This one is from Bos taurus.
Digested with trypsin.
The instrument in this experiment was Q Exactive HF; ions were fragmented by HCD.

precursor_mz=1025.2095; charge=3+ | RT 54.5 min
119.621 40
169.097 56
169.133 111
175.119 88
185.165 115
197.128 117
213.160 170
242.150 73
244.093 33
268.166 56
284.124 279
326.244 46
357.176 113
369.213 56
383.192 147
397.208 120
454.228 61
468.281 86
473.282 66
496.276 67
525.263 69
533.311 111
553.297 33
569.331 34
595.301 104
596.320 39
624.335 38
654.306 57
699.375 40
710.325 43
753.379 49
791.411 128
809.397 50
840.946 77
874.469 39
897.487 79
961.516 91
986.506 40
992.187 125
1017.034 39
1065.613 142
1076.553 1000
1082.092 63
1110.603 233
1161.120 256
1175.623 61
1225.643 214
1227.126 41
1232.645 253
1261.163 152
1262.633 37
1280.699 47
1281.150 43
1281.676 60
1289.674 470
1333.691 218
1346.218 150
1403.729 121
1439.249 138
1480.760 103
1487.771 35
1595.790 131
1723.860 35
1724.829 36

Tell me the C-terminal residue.
Arginine, i.e. R.

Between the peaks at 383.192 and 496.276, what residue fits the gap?
The gap equals 113.084 and corresponds to leucine or isoleucine (L/I), which has a residue mass of 113.084.

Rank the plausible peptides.
VPADLGAETGLQQLVGALC(+57.02)DLPRPEGLQR [0.99]

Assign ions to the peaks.
m/z 169.097: int PA
m/z 169.133: a2+
m/z 175.119: y1+
m/z 197.128: b2+
m/z 242.150: int LQ
m/z 268.166: b3+
m/z 284.124: int PAD
m/z 357.176: int ADLG
m/z 383.192: b4+
m/z 397.208: int PADL
m/z 454.228: int PADLG
m/z 468.281: a5+
m/z 473.282: y4+
m/z 496.276: b5+
m/z 525.263: int PEGLQ
m/z 533.311: y9++
m/z 553.297: b6+
m/z 624.335: b7+
m/z 699.375: y6+
m/z 753.379: b8+
m/z 791.411: y14++
m/z 840.946: y15++
m/z 897.487: y16++
m/z 961.516: y17++
m/z 992.187: y28+++
m/z 1017.034: y18-NH3++
m/z 1065.613: y9+
m/z 1082.092: y19++
m/z 1110.603: y20++
m/z 1161.120: y21++
m/z 1225.643: y22++
m/z 1261.163: y23++
m/z 1262.633: b13-H2O+
m/z 1281.150: y24-NH3++
m/z 1289.674: y24++
m/z 1346.218: y25++
m/z 1403.729: y26++
m/z 1439.249: y27++
m/z 1487.771: y28++
Likely also present: VILQDFTGVPAVVDFAAMR/2 at m/z 1025.05, with b2+ 213.160, b3+ 326.244, b5+ 569.331, y5+ 595.301, y6+ 710.325, y7+ 809.397, b8+ 874.469, y10+ 1076.553, y11+ 1175.623, y12+ 1232.645, y13+ 1333.691, y14+ 1480.760, y15+ 1595.790